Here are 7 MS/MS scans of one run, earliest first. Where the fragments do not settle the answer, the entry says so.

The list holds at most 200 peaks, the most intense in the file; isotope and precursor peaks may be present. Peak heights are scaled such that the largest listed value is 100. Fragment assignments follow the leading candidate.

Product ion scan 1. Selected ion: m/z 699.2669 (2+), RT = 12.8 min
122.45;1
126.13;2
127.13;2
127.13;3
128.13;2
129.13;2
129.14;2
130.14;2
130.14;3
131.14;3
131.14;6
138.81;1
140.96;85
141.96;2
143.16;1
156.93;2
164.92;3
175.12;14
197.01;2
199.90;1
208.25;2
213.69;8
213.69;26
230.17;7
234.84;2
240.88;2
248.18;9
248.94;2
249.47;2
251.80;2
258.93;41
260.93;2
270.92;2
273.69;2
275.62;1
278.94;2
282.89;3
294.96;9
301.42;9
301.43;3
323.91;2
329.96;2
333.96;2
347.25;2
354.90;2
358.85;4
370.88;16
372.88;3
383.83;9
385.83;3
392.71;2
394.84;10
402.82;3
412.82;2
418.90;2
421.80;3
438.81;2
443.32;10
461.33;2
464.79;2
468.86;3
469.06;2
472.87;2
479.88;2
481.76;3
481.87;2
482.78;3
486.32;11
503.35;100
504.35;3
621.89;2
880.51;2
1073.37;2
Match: unidentified
Observed mass: 1396.519 Da

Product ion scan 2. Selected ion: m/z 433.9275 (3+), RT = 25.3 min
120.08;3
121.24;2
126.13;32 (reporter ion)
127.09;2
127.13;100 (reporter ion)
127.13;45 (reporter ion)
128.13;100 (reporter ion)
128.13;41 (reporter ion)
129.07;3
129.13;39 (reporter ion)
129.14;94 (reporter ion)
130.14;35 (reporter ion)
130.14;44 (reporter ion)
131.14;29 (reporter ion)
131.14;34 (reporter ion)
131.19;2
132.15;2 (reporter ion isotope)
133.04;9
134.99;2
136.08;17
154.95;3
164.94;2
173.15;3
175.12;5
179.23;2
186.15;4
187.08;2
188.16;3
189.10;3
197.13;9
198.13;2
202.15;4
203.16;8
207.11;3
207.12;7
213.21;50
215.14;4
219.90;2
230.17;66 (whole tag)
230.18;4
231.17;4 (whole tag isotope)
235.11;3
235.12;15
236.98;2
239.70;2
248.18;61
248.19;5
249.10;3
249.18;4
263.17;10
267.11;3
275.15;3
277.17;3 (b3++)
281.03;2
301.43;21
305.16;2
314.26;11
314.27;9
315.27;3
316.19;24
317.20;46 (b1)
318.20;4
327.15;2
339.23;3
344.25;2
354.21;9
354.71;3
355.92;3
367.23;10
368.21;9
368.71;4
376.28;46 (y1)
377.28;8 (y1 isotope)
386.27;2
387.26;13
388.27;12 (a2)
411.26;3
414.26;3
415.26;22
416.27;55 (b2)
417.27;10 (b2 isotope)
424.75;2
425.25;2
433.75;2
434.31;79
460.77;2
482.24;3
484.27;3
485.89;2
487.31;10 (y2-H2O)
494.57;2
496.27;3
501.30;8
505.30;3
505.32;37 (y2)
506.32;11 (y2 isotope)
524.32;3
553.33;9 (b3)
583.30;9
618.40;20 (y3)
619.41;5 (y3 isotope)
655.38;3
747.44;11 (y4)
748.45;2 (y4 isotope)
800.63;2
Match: (tmt)-SVHELEK(tmt)
Estimated confidence: probable
Modified residues: a TMT 6/10/11-plex tag on the N-terminus and a TMT 6/10/11-plex tag on K7 | Calculated mass: 1298.7600 Da | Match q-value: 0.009 | Observed mass: 1298.761 Da

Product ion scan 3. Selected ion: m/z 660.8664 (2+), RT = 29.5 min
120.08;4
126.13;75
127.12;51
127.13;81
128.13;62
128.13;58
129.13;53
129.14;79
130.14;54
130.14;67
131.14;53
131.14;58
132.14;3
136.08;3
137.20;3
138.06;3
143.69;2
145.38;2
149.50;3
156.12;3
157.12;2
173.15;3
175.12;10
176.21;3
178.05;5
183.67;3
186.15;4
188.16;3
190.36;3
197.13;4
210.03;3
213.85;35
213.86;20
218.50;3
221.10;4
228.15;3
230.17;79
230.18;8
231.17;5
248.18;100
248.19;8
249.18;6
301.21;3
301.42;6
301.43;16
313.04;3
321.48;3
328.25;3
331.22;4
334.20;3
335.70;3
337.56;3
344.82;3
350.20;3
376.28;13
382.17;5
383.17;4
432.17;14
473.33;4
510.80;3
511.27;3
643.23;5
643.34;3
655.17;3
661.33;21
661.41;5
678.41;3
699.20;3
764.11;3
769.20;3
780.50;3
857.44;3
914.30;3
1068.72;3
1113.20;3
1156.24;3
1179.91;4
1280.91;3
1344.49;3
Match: none found
Observed mass: 1319.718 Da

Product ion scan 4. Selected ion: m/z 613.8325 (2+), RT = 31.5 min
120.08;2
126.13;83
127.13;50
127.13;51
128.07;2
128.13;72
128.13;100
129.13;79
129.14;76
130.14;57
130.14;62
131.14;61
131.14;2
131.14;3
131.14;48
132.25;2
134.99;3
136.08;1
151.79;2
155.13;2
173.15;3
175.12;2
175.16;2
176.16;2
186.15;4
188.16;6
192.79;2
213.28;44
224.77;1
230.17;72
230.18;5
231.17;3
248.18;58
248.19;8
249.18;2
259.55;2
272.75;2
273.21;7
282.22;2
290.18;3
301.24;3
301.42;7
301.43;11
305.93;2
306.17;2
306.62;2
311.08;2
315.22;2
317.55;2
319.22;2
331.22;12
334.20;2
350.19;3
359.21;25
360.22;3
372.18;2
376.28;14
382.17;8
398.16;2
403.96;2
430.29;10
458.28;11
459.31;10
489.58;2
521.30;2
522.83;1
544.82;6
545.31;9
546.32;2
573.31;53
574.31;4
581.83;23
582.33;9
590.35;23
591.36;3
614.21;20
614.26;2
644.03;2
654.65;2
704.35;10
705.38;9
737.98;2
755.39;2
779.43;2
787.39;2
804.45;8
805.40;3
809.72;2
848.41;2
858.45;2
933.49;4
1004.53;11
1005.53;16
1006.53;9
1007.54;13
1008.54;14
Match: unknown
Observed mass: 1225.650 Da

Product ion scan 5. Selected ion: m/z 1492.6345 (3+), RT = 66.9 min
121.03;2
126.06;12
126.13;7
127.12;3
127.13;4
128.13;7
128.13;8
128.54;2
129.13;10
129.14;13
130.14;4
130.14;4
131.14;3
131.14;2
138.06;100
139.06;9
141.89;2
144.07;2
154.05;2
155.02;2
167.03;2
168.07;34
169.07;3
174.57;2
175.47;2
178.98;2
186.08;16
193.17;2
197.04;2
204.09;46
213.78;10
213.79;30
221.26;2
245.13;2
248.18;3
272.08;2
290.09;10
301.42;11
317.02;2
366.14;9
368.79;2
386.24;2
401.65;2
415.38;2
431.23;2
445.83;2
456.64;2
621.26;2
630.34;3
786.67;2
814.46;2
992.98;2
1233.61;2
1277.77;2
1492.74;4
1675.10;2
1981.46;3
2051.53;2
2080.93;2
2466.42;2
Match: no peptide assigned
Observed mass: 4474.882 Da

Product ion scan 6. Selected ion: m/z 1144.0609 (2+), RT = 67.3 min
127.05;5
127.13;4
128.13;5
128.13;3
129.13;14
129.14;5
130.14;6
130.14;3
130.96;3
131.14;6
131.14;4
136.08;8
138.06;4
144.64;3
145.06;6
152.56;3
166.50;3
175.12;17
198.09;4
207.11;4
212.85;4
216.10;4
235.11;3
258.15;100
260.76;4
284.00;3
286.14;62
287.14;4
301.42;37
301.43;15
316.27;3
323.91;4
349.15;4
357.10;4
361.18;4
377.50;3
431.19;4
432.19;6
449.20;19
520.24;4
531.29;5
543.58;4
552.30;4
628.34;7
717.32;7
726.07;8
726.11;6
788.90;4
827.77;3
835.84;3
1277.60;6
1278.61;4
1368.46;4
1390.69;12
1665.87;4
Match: no confident match
Observed mass: 2286.107 Da

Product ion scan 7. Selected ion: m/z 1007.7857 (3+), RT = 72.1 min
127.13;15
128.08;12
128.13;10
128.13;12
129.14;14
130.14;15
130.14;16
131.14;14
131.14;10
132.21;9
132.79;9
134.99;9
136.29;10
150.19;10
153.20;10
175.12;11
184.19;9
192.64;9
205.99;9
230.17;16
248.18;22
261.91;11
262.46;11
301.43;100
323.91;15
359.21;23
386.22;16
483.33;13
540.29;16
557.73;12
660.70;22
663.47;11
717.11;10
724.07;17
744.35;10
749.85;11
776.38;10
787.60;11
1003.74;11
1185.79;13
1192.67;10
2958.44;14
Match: no peptide assigned
Observed mass: 3020.335 Da

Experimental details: The sample was taken from Mus musculus. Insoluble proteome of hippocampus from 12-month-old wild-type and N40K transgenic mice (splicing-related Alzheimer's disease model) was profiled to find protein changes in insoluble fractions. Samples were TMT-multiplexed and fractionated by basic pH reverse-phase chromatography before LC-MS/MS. Recorded for this sample: run type: fraction series; material: hippocampus; time: 12 months of age; extract: RIPA-insoluble fraction (8 M urea, 2% SDS); tmt mix: wild type and N40K transgenic; fraction: 34. Digestion protease: trypsin. The instrument was Q Exactive HF, and the fragmentation method was HCD.